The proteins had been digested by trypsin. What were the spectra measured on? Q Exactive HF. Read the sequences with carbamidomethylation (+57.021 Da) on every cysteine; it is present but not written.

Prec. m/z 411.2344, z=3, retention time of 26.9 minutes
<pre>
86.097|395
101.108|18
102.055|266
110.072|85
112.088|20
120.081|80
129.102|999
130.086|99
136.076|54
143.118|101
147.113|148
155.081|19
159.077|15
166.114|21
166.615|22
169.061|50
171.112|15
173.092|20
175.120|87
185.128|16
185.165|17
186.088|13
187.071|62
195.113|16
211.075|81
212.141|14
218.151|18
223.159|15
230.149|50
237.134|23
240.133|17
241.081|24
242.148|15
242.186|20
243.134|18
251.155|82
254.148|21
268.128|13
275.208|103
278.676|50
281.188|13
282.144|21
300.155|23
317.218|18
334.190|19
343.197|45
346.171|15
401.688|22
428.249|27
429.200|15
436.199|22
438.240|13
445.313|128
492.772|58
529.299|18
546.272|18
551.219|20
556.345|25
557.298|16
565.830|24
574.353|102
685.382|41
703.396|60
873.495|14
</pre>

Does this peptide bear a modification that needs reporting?
No.

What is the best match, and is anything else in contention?
TKEGLEEGLKK
Probability: 0.99
Runners-up: none found

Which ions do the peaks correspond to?
- 86.10: immonium L/I
- 101.11: immonium K
- 102.06: immonium E
- 129.10: y1-H2O
- 130.09: y1-NH3
- 147.11: y1
- 212.14: b2-H2O
- 223.16: y4 2+
- 230.15: b2
- 275.21: y2
- 278.68: y5-H2O 2+
- 282.14: int(EGL-H2O)
- 300.16: int(EGL)
- 343.20: y6-H2O 2+
- 428.25: y8-H2O 2+
- 429.20: int(EGLE)
- 445.31: y4
- 492.77: y9-H2O 2+
- 529.30: b5
- 556.35: y5-H2O
- 565.83: y10 2+
- 574.35: y5
- 685.38: y6-H2O
- 703.40: y6
- 873.50: y8

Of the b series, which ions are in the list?
b2 and b5.

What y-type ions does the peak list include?
y1, y2, y4, y5, y6, y8 and y10.

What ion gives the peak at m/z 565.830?
What appears at m/z 565.830 is y10 2+, namely the last 10 residues (KEGLEEGLKK), charge 2+.